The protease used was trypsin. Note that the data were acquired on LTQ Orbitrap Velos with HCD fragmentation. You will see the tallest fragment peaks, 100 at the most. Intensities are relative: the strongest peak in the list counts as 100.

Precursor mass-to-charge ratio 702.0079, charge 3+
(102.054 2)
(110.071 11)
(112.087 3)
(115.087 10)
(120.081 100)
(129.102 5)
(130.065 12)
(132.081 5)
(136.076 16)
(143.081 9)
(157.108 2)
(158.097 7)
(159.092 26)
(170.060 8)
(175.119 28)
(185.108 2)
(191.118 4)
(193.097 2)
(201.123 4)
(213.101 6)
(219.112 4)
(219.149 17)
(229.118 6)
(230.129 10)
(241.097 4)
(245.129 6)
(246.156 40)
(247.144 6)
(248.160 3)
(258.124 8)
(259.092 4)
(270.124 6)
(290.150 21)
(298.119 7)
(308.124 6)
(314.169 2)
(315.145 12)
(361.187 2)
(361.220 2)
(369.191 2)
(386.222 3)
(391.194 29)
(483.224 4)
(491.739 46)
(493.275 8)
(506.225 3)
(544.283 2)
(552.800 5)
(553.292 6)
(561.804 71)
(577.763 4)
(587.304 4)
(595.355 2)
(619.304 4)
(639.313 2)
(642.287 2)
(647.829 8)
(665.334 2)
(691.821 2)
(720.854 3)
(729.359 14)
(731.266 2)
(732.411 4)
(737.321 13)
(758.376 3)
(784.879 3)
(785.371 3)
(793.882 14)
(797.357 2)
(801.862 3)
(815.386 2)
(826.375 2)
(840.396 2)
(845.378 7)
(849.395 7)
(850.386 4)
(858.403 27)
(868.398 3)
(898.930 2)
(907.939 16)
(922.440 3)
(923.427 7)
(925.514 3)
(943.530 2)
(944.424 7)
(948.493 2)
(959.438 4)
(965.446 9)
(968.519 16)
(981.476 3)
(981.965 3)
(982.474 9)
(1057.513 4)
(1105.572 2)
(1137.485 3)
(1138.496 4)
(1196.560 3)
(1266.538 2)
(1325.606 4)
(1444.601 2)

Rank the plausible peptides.
AAFVEEYGDHPIRLDSER - confident

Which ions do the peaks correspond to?
175.119 [y1], 391.194 [y3], 506.225 [y4], 619.304 [y5], 493.275 [y8^2], 561.804 [y9^2], 647.829 [y11^2], 729.359 [y12^2], 793.882 [y13^2], 858.403 [y14^2], 907.939 [y15^2], 981.476 [y16^2], 143.081 [b2], 290.150 [b3], 965.446 [b17^2], 157.108 [y1-18], 758.376 [y6-17], 968.519 [y8-17], 1105.572 [y9-17], 552.800 [y9-18^2], 553.292 [y9-17^2], 639.313 [y11-17^2], 720.854 [y12-17^2], 784.879 [y13-18^2], 785.371 [y13-17^2], 849.395 [y14-18^2], 898.930 [y15-18^2], 115.087 [a2], 191.118 [internal AF-28], 201.123 [internal VE-28], 219.112 [internal AF], 219.149 [internal FV-28], 229.118 [internal VE], 247.144 [internal FV], 259.092 [internal EE], 595.355 [internal PIRLD], 102.054 [imm(E)], 110.071 [imm(H)], 112.087 [imm(R-17)], 120.081 [imm(F)], 136.076 [imm(Y)]

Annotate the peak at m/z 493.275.
At m/z 493.275 the ion is y8^2, which denotes the last 8 residues (PIRLDSER), charge 2+.

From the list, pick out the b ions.
b2, b3 and b17.

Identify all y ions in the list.
y1, y3, y4, y5, y8, y9, y11, y12, y13, y14, y15 and y16.